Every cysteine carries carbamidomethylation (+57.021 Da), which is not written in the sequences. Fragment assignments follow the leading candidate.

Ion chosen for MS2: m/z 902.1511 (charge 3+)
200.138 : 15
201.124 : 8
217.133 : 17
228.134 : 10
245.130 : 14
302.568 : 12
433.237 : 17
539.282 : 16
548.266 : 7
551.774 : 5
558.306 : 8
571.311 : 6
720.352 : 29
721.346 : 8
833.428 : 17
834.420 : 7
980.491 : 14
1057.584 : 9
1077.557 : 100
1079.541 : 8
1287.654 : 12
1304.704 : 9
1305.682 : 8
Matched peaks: b(2) 200.138, y(2)-NH3 201.124, int. PF-CO 217.133, int. IN 228.134, int. PF 245.130, y(5) 433.237, y(11)++ 539.282, y(6) 548.266, b(11)-NH3++ 571.311, y(8) 720.352, y(9) 833.428, y(10) 980.491, b(10) 1057.584, y(11) 1077.557, b(12) 1287.654, y(13) 1304.704
Possible sequences:
* AKIELSSSLQTEINLPFITADASGAK: 0.90
Chemical formula: C119H198N30O41; Calculated monoisotopic mass: 2703.4331 Da; Precursor mass error: -0.6 ppm; Share of listed intensity explained: 84%; Cleavages seen: 10 of 25; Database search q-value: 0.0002; Source protein: Iron-sulfur cluster biogenesis chaperone, mitochondrial (ASPBRDRAFT_43214, A0A1L9UJH7); Measured neutral mass: 2703.431 Da

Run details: The biological material was derived from Aspergillus brasiliensis CBS 101740. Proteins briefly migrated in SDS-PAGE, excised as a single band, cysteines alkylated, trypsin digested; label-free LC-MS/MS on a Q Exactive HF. The peptides come from proteins digested with trypsin. Acquired on Q Exactive HF.